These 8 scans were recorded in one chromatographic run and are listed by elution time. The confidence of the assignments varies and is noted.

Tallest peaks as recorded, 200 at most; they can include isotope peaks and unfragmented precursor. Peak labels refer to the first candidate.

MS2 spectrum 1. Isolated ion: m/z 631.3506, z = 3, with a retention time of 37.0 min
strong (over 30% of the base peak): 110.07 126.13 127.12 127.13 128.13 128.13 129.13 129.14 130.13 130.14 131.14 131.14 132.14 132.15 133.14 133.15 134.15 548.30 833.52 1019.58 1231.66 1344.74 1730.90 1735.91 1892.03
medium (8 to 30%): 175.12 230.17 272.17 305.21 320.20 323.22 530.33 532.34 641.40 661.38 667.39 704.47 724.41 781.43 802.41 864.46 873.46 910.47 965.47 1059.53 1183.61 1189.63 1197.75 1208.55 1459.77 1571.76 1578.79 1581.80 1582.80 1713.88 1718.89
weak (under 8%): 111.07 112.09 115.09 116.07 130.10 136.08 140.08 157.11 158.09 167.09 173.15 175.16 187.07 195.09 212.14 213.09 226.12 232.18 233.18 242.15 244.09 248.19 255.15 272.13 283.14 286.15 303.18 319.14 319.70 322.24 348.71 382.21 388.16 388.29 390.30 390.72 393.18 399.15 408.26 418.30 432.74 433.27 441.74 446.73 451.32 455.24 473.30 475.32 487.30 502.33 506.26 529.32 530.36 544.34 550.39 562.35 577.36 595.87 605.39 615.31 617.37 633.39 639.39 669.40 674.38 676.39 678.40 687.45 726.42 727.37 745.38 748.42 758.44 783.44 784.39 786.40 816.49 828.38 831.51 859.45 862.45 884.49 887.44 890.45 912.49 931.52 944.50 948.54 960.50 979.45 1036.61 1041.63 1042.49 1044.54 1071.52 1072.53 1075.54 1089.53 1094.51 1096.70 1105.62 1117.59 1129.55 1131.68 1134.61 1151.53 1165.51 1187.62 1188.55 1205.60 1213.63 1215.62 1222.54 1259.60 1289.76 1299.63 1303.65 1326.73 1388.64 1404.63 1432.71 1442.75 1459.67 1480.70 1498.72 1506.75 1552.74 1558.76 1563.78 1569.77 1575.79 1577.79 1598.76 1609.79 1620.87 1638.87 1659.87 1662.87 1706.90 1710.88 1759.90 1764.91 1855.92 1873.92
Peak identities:
* 1892.03 = parent
* 1231.66 = y8
* 126.13 = reporter
* 133.14 = reporter
* 127.12 = reporter
* 128.13 = reporter
* 128.13 = reporter
* 129.14 = reporter
* 130.13 = reporter
* 133.15 = reporter
* 130.14 = reporter
* 131.14 = reporter
* 129.13 = reporter
* 127.13 = reporter
* 134.15 = reporter
* 131.14 = reporter
* 132.15 = reporter
* 1019.58 = y6
* 132.14 = reporter
* 1344.74 = y9
* 548.30 = b2
* 833.52 = y4
* 661.38 = b3
* 873.46 = b5
* 1459.77 = y10
* 175.12 = y1
* 1059.53 = b7
* 704.47 = y3
* 272.17 = y2
* 305.21 = whole tag
* 255.15 = y2-17
* 433.27 = b1
* 1620.87 = b9
* 1134.61 = y7
* 960.50 = internal-PN[Deamidated]ADEK[TMTpro]
* 633.39 = a3
* 948.54 = y5
* 399.15 = internal-PN[Deamidated]AD
* 112.09 = Imm-R-17
* 931.52 = y5-17
* 748.42 = internal-ADEK[TMTpro]
* 158.09 = y1-17
* 816.49 = y4-17
* 687.45 = y3-17
* 408.26 = y4-18^2
* 1117.59 = y7-17
* 758.44 = b4
* 1042.49 = b7-17
* 944.50 = b6
* 157.11 = y1-18
* 1442.75 = y10-17
* 1326.73 = y9-18
What it could be:
1. [TMTpro]-QDLPN[Deamidated]ADEK[TMTpro]PR (0.99)
Molecular formula: C69[13C]14H136N18[15N]4O27 | Calculated mass: 1891.0296 Da | Explained intensity: 60% | Backbone bonds with an ion: 10 of 10 | Source protein: Heat shock protein 105 kDa (Hsph1, Q66HA8)

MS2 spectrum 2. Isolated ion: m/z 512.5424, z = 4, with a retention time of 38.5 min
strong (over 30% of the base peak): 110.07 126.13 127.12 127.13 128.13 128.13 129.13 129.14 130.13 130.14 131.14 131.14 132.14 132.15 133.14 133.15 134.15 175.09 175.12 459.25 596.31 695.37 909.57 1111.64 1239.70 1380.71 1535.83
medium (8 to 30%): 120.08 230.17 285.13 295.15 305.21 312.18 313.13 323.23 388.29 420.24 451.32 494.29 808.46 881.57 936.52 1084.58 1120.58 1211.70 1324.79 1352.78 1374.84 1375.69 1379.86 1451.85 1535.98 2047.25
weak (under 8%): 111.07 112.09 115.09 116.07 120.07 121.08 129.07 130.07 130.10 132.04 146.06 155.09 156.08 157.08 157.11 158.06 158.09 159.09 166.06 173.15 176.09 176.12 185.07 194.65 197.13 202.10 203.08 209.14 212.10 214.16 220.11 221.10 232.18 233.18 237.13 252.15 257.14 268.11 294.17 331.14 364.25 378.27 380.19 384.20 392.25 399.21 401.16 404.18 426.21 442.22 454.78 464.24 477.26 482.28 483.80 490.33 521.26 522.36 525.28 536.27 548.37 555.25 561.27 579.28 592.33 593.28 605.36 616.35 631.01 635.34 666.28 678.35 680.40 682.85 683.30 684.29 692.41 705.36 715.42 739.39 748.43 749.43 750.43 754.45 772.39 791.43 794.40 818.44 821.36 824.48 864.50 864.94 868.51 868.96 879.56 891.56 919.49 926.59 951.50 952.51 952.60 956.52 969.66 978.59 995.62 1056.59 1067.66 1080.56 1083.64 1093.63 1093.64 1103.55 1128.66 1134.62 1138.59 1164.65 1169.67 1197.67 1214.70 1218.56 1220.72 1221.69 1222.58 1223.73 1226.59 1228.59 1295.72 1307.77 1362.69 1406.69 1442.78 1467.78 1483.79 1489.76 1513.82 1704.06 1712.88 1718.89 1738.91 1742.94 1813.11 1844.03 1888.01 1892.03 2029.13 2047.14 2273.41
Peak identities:
* 909.57 = b3
* 596.31 = y4
* 127.12 = reporter
* 131.14 = reporter
* 1239.70 = b5
* 127.13 = reporter
* 110.07 = Imm-H
* 131.14 = reporter
* 695.37 = y5
* 126.13 = reporter
* 130.14 = reporter
* 128.13 = reporter
* 132.15 = reporter
* 128.13 = reporter
* 134.15 = reporter
* 129.13 = reporter
* 133.14 = reporter
* 1111.64 = b4
* 132.14 = reporter
* 129.14 = reporter
* 130.13 = reporter
* 175.12 = y1
* 459.25 = y3
* 133.15 = reporter
* 808.46 = y6
* 1352.78 = b6
* 881.57 = a3
* 305.21 = whole tag
* 120.08 = Imm-F
* 1211.70 = a5
* 312.18 = y2
* 936.52 = y7
* 285.13 = internal-HF
* 420.24 = b1
* 1324.79 = a6
* 1451.85 = b7
* 295.15 = y2-17
* 1093.64 = b4-18
* 579.28 = y4-17
* 477.26 = b2
* 1083.64 = a4
* 442.22 = y3-17
* 1138.59 = y8
* 678.35 = y5-17
* 919.49 = y7-17
* 891.56 = b3-18
* 158.09 = y1-17
* 2047.14 = parent
* 257.14 = internal-HF-28
* 1221.69 = b5-18
* 237.13 = internal-VH
* 111.07 = Imm-H 13C
* 112.09 = Imm-R-17
* 490.33 = internal-GK[TMTpro]
* 384.20 = internal-VHF
* 791.43 = y6-17
* 121.08 = Imm-F 13C
* 176.12 = y1 13C
* 331.14 = internal-W[Oxidation]Q
* 692.41 = internal-GK[TMTpro]W[Oxidation]
* 209.14 = internal-VH-28
* 392.25 = a1
* 294.17 = y2-18
* 521.26 = internal-VHFH
* 157.11 = y1-18
* 159.09 = Imm-W
What it could be:
1. [TMTpro]-DGK[TMTpro]W[Oxidation]QIVHFHR (0.90)
Molecular formula: C82[13C]14H145N23[15N]4O22 | Calculated mass: 2046.1409 Da | Explained intensity: 73% | Backbone bonds with an ion: 10 of 10 | Source protein: Calcium/calmodulin-dependent protein kinase type II subunit alpha (Camk2a, P11275)

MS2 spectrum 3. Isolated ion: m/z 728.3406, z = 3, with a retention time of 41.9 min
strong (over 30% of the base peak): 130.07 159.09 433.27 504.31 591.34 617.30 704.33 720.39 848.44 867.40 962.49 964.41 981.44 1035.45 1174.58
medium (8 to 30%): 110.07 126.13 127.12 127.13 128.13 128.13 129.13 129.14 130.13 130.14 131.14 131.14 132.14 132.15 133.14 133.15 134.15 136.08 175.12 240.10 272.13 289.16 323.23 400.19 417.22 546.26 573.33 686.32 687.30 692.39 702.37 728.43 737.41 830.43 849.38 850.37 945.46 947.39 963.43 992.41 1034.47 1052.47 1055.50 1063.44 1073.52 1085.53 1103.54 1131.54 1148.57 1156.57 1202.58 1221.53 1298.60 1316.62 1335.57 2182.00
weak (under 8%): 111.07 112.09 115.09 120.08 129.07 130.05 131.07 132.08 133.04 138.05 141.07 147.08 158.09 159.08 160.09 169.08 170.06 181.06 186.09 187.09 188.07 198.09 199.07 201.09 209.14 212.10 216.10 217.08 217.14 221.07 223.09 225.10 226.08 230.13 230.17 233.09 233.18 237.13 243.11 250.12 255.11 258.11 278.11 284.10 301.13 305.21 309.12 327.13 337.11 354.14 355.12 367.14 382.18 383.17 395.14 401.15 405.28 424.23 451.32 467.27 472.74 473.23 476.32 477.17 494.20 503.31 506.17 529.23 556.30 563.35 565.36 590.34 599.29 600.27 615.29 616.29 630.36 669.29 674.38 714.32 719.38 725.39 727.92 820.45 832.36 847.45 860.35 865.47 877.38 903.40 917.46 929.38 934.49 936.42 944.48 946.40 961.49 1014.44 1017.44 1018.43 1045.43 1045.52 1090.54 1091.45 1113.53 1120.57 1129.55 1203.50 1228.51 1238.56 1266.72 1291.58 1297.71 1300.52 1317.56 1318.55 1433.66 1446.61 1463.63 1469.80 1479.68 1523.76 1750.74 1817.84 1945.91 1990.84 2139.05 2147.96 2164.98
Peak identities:
* 159.09 = Imm-W
* 962.49 = b6
* 1035.45 = y9
* 720.39 = b4
* 964.41 = y8
* 504.31 = b2
* 704.33 = y6
* 591.34 = b3
* 433.27 = b1
* 848.44 = b5
* 617.30 = y5
* 867.40 = y7
* 133.15 = reporter
* 132.15 = reporter
* 130.14 = reporter
* 127.12 = reporter
* 573.33 = b3-18
* 129.13 = reporter
* 128.13 = reporter
* 127.13 = reporter
* 126.13 = reporter
* 133.14 = reporter
* 131.14 = reporter
* 130.13 = reporter
* 131.14 = reporter
* 129.14 = reporter
* 128.13 = reporter
* 134.15 = reporter
* 136.08 = Imm-Y
* 132.14 = reporter
* 175.12 = y1
* 1221.53 = y10
* 702.37 = b4-18
* 417.22 = y3
* 289.16 = y2
* 272.13 = y2-17
* 945.46 = b6-17
* 849.38 = y7-18
* 546.26 = y4
* 1148.57 = b7
* 687.30 = y6-17
* 1316.62 = b9
* 692.39 = a4
* 400.19 = y3-17
* 1335.57 = y11
* 686.32 = y6-18
* 947.39 = y8-17
* 850.37 = y7-17
* 1131.54 = b7-17
* 240.10 = internal-EQ-18
* 1298.60 = b9-18
* 830.43 = b5-18
* 1202.58 = b8-17
* 199.07 = internal-SE-18
* 934.49 = a6
* 820.45 = a5
* 305.21 = whole tag
* 243.11 = internal-QN
* 946.40 = y8-18
* 1018.43 = y9-17
* 944.48 = b6-18
* 1017.44 = y9-18
* 563.35 = a3
* 600.27 = y5-17
* 112.09 = Imm-R-17
* 1318.55 = y11-17
* 160.09 = Imm-W 13C
* 405.28 = a1
* 258.11 = internal-EQ
* 476.32 = a2
* 1479.68 = b10
* 158.09 = y1-17
* 1446.61 = y12-17
* 217.08 = internal-SE
* 599.29 = y5-18
* 1750.74 = y15
* 529.23 = y4-17
* 301.13 = internal-NW
* 1463.63 = y12
* 141.07 = internal-AS-18
* 159.08 = internal-AS
* 201.09 = internal-AE
* 1120.57 = a7
* 1317.56 = y11-18
What it could be:
1. [TMTpro]-QASEQNWAN[Ammonia-loss]YSAEQNR (0.75)
2. something else (0.25)

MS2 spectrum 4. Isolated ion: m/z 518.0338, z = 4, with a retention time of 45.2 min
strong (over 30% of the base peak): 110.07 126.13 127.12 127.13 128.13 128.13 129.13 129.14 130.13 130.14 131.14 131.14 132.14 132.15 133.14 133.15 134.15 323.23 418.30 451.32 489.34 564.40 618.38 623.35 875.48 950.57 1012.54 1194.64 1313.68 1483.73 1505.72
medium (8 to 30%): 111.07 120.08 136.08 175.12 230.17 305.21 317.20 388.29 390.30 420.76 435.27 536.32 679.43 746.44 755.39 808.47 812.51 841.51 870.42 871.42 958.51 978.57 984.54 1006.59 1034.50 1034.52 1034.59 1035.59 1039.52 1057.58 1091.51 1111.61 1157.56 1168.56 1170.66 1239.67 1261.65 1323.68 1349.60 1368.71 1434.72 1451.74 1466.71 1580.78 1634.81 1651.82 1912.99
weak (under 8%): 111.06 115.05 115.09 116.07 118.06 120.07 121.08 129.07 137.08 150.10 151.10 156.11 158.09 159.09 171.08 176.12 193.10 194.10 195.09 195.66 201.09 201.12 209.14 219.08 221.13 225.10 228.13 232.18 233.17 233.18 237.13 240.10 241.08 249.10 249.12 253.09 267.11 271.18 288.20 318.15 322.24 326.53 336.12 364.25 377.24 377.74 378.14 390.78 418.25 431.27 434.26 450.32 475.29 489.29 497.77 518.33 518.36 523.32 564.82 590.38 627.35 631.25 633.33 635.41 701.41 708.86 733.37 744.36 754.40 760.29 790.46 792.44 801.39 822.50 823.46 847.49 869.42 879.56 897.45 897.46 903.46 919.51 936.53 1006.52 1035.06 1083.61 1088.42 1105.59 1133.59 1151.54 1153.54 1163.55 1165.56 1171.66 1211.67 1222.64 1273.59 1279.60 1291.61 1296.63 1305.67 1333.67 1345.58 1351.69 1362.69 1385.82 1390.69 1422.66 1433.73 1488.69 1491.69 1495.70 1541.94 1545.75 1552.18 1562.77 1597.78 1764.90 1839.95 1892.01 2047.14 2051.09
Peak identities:
* 110.07 = Imm-H
* 451.32 = y1
* 126.13 = reporter
* 128.13 = reporter
* 130.14 = reporter
* 131.14 = reporter
* 127.12 = reporter
* 129.14 = reporter
* 131.14 = reporter
* 128.13 = reporter
* 132.15 = reporter
* 127.13 = reporter
* 130.13 = reporter
* 129.13 = reporter
* 132.14 = reporter
* 133.14 = reporter
* 134.15 = reporter
* 133.15 = reporter
* 1505.72 = b10
* 418.30 = b1
* 489.34 = b2
* 1012.54 = b6
* 618.38 = b3
* 875.48 = b5
* 1194.64 = y7
* 564.40 = y2
* 305.21 = whole tag
* 1651.82 = y11
* 1323.68 = y8
* 1057.58 = y6
* 746.44 = b4
* 1434.72 = y9-17
* 679.43 = y3
* 1239.67 = b8
* 984.54 = a6
* 1111.61 = b7
* 1451.74 = y9
* 390.30 = a1
* 958.51 = y5
* 1580.78 = y10
* 1634.81 = y11-17
* 111.07 = Imm-H 13C
* 1488.69 = b10-17
* 1035.06 = parent^2
* 1305.67 = y8-18
* 847.49 = a5
* 590.38 = a3
* 1083.61 = a7
* 1211.67 = a8
* 1562.77 = y10-18
* 201.09 = internal-AE
* 1390.69 = b9
* 1433.73 = y9-18
* 1362.69 = a9
* 209.14 = internal-HV-28
* 267.11 = internal-EH
* 228.13 = internal-VQ
* 801.39 = b11-17^2
* 237.13 = internal-HV
* 1222.64 = b8-17
* 497.77 = b6-18^2
* 249.10 = internal-EH-18
* 744.36 = b10-18^2
What it could be:
1. [TMTpro]-IAEQEHVQEDLK[TMTpro], carrying a sodium ion in place of a proton (+21.982 Da) at an undetermined site (0.90)
Source protein: Microtubule-actin cross-linking factor 1 (Macf1, D3ZHV2)

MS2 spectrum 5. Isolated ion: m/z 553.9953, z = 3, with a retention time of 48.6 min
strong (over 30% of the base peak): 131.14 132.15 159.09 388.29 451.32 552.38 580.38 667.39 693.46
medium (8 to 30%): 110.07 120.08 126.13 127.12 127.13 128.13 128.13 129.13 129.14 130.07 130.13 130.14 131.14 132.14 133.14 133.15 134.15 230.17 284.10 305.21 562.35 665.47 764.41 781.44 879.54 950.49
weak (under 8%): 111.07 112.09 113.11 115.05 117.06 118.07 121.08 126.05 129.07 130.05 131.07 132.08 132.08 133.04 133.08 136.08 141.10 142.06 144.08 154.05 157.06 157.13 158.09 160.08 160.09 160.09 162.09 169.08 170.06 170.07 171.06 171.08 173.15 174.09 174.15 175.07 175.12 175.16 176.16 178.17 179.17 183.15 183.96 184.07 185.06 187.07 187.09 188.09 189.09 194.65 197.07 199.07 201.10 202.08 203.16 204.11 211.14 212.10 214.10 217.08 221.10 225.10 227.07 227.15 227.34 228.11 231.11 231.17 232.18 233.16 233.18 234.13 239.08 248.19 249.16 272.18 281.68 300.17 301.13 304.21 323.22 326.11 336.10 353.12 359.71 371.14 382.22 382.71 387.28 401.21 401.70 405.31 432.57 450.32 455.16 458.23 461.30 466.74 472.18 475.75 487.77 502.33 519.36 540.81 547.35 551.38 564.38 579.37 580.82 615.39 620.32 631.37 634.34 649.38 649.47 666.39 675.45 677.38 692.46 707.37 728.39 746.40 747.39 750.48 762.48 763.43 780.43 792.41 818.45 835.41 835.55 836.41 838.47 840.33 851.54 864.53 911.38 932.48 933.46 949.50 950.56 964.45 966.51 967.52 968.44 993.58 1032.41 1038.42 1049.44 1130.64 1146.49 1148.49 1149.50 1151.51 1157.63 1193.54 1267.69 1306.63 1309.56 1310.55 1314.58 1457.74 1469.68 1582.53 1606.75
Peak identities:
* 159.09 = Imm-W
* 580.38 = b2
* 693.46 = b3
* 451.32 = y1
* 667.39 = y3
* 552.38 = a2
* 131.14 = reporter
* 132.15 = reporter
* 128.13 = reporter
* 129.13 = reporter
* 781.44 = y4
* 129.14 = reporter
* 127.13 = reporter
* 305.21 = whole tag
* 126.13 = reporter
* 132.14 = reporter
* 127.12 = reporter
* 128.13 = reporter
* 130.14 = reporter
* 131.14 = reporter
* 665.47 = a3
* 130.13 = reporter
* 764.41 = y4-17
* 134.15 = reporter
* 133.15 = reporter
* 562.35 = y2-18
* 120.08 = Imm-F
* 133.14 = reporter
* 879.54 = b4
* 950.49 = y5-17
* 405.31 = a1
* 301.13 = internal-WN
* 649.38 = y3-18
* 160.09 = Imm-W 13C
* 967.52 = y5
* 763.43 = y4-18
* 851.54 = a4
* 300.17 = internal-IW
* 202.08 = internal-NS
* 272.18 = internal-IW-28
* 189.09 = internal-SE-28
* 217.08 = internal-SE
* 174.09 = internal-NS-28
* 993.58 = b5
* 281.68 = y2-18^2
* 949.50 = y5-18
* 199.07 = internal-SE-18
* 382.22 = y4-18^2
* 382.71 = y4-17^2
* 675.45 = b3-18
* 475.75 = y5-17^2
* 540.81 = b6^2
* 184.07 = internal-NS-18
* 121.08 = Imm-F 13C
What it could be:
1. K[TMTpro]FIWNSEK[TMTpro] (0.75)
2. [TMTpro]-KFIWNSEK[TMTpro] (0.10)
3. something else (0.15)
Source protein: Sodium/potassium-transporting ATPase subunit beta-1 (Atp1b1, P07340)

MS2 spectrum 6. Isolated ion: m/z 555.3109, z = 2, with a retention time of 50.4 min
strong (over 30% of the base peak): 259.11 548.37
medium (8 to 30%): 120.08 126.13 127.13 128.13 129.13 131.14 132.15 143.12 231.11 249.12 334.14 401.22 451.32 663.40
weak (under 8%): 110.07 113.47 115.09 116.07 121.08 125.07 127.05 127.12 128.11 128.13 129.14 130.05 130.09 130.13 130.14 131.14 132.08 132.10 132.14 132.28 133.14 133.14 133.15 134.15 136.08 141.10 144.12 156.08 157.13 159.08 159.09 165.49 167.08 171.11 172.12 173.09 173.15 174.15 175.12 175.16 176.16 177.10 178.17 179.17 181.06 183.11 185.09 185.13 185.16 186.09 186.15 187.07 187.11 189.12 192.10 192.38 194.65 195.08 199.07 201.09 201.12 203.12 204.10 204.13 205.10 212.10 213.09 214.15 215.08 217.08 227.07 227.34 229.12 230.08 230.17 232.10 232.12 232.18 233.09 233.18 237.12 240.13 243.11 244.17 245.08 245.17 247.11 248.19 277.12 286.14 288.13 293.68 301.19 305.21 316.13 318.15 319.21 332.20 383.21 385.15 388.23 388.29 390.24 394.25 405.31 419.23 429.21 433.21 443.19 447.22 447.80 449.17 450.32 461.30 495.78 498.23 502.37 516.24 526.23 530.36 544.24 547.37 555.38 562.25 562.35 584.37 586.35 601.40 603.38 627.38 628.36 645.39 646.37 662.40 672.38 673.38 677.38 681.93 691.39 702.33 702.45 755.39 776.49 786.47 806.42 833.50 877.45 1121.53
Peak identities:
* 548.37 = y2
* 259.11 = b2-18
* 249.12 = a2
* 451.32 = y1
* 143.12 = internal-GI-28
* 663.40 = y3
* 131.14 = reporter
* 129.13 = reporter
* 132.15 = reporter
* 128.13 = reporter
* 126.13 = reporter
* 334.14 = b3
* 127.13 = reporter
* 120.08 = Imm-F
* 129.14 = reporter
* 127.12 = reporter
* 130.14 = reporter
* 131.14 = reporter
* 132.14 = reporter
* 130.13 = reporter
* 128.13 = reporter
* 171.11 = internal-GI
* 277.12 = b2
* 286.14 = internal-GID
* 316.13 = b3-18
* 134.15 = reporter
* 305.21 = whole tag
* 833.50 = y5
* 645.39 = y3-18
* 133.14 = reporter
* 133.15 = reporter
* 229.12 = internal-ID
* 433.21 = internal-FGID
* 185.09 = internal-DP-28
* 419.23 = a4
* 205.10 = internal-FG
* 776.49 = y4
* 429.21 = b4-18
* 530.36 = y2-18
* 201.12 = internal-ID-28
* 213.09 = internal-DP
* 144.12 = internal-GI-28 13C
* 177.10 = internal-FG-28
* 447.22 = b4
* 544.24 = b5-18
* 562.25 = b5
* 646.37 = y3-17
* 121.08 = Imm-F 13C
* 133.14 = reporter
* 172.12 = internal-GI 13C
What it could be:
1. EFGIDPK[TMTpro] (0.99)
Molecular formula: C45[13C]7H81N9[15N]2O15 | Calculated mass: 1108.6089 Da | Explained intensity: 84% | Backbone bonds with an ion: 5 of 6 | Source protein: Glucose-6-phosphate isomerase (Gpi, Q6P6V0)

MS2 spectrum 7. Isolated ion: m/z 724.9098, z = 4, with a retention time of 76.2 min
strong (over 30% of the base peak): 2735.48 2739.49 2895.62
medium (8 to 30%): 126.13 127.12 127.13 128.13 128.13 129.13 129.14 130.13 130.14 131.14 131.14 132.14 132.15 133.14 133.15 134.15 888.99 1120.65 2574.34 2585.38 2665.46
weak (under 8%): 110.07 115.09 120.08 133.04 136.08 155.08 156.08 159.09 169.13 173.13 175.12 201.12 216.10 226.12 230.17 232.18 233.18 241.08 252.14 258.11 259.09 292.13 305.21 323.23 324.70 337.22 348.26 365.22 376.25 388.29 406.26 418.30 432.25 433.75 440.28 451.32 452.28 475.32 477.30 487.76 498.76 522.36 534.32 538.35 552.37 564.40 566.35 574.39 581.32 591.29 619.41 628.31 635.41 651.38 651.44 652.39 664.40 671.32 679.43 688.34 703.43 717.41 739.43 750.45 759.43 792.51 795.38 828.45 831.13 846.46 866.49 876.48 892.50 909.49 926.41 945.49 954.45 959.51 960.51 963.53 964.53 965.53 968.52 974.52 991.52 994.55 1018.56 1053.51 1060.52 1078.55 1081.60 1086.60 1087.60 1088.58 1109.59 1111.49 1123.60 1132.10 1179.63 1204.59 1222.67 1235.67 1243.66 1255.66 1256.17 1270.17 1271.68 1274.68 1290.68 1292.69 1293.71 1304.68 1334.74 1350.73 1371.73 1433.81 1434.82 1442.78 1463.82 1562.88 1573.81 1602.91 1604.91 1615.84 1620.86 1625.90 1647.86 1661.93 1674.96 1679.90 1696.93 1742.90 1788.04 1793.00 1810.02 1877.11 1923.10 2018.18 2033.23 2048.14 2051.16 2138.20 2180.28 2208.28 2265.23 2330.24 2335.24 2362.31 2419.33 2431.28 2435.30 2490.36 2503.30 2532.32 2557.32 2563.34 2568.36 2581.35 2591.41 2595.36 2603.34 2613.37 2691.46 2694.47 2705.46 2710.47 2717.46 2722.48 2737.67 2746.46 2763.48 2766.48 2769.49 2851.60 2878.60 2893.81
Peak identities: none made
What it could be: unidentified

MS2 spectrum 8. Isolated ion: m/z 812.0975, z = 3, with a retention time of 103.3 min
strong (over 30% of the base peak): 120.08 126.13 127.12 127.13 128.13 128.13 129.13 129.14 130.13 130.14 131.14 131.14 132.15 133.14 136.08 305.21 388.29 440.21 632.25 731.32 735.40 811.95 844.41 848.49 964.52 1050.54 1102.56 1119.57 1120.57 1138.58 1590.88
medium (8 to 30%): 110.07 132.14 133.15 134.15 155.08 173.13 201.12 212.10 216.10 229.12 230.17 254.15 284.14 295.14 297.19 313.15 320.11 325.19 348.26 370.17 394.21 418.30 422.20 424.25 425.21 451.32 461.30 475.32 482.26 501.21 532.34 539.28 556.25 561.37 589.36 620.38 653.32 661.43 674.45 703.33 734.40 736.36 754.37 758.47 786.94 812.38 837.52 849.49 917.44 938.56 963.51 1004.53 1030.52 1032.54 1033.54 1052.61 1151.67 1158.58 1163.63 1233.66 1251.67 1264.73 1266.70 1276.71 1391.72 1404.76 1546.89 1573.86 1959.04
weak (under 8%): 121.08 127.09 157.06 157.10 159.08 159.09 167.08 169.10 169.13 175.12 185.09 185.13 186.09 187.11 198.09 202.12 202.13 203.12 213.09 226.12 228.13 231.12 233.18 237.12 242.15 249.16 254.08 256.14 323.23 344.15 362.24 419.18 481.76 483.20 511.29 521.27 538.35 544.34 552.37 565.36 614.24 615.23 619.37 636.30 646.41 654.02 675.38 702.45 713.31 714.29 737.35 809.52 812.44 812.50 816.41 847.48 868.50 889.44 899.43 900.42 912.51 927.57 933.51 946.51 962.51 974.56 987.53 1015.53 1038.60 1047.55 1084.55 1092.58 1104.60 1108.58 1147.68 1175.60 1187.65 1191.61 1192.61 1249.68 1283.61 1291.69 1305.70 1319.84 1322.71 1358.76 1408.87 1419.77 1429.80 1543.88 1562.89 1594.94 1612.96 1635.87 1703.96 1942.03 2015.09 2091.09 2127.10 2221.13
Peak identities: none made
What it could be: unidentified

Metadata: This one is from Rattus norvegicus. Experimental condition: material: hippocampus; time: young adult (8 weeks old at start); tmt mix: ethanol gavage and water gavage rats; fraction: 14. The proteins were cleaved with trypsin. Recorded on Q Exactive HF.